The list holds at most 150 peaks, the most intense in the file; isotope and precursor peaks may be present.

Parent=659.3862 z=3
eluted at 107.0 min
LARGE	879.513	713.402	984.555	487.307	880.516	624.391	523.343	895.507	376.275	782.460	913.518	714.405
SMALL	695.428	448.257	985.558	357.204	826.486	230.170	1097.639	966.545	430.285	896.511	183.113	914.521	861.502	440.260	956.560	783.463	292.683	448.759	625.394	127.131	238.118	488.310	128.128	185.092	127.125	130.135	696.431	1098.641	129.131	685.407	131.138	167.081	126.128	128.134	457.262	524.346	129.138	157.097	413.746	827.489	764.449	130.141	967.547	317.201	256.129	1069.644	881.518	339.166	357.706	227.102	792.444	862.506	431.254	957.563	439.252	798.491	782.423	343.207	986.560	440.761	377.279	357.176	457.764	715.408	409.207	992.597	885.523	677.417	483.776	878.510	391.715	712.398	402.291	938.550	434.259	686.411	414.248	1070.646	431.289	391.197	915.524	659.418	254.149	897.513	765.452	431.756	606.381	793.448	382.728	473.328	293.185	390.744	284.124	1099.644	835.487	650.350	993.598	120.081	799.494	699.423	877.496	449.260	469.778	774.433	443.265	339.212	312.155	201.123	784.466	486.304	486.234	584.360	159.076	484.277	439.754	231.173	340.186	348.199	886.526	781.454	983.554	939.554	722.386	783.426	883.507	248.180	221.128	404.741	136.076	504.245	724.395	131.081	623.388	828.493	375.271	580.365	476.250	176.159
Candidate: (+229.16)-SLGPELSALPSATFK(+229.16) (secure)
Modified residues: a TMT 6/10/11-plex tag on the N-terminus and a TMT 6/10/11-plex tag on K15 | Molecular formula: C85[13C]8H152N18[15N]2O26 | Monoisotopic mass: 1975.1396 Da | Precursor neutral mass: 1975.137 Da | Order taken from the database: none
Ions assigned:
120.081 → imm. F
126.128 → tag reporter
127.125 → tag reporter
127.131 → tag reporter
128.128 → tag reporter
128.134 → tag reporter
129.131 → tag reporter
129.138 → tag reporter
130.135 → tag reporter
130.141 → tag reporter
131.081 → internal SA-28
131.138 → tag reporter
157.097 → internal PS-28
159.076 → internal SA
167.081 → internal PS-18
183.113 → internal LS-18
185.092 → internal PS
201.123 → internal LS
227.102 → internal PE
230.170 → tag ion
231.173 → tag ion+i
238.118 → internal PSA-18
256.129 → internal PSA
284.124 → internal GPE
317.201 → b1
339.212 → y4-18(2+)
340.186 → internal PEL
357.176 → internal PSAT
376.275 → y1
377.279 → y1+i
382.728 → y5-18(2+)
402.291 → a2
430.285 → b2
431.254 → y6-18(2+)
431.289 → b2+i
431.756 → y6-18(2+)+i
440.260 → y6(2+)
440.761 → y6(2+)+i
487.307 → b3
488.310 → b3+i
504.245 → internal PSATF
523.343 → y2
524.346 → y2+i
584.360 → b4
606.381 → y3-18
624.391 → y3
625.394 → y3+i
677.417 → y4-18
685.407 → a5
686.411 → a5+i
695.428 → y4
696.431 → y4+i
713.402 → b5
714.405 → b5+i
715.408 → b5+2i
764.449 → y5-18
765.452 → y5-18+i
782.460 → y5
783.463 → y5+i
784.466 → y5+2i
798.491 → a6
799.494 → a6+i
826.486 → b6
827.489 → b6+i
828.493 → b6+2i
861.502 → y6-18
862.506 → y6-18+i
879.513 → y6
880.516 → y6+i
881.518 → y6+2i
885.523 → a7
886.526 → a7+i
895.507 → b7-18
896.511 → b7-18+i
897.513 → b7-18+2i
913.518 → b7
914.521 → b7+i
915.524 → b7+2i
956.560 → a8
957.563 → a8+i
966.545 → b8-18
967.547 → b8-18+i
984.555 → b8
985.558 → b8+i
986.560 → b8+2i
992.597 → y7
993.598 → y7+i
1069.644 → a9
1070.646 → a9+i
1097.639 → b9
1098.641 → b9+i
1099.644 → b9+2i

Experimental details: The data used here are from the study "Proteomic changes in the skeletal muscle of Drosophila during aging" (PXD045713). The sample comes from Drosophila melanogaster. Sample conditions: run type: fraction series; strain: w1118; material: thorax (skeletal muscle), male; mixed conditions: age 1 week and 8 weeks; fraction: 1. The enzyme used for digestion was trypsin. Run on Orbitrap Fusion, fragmented with HCD.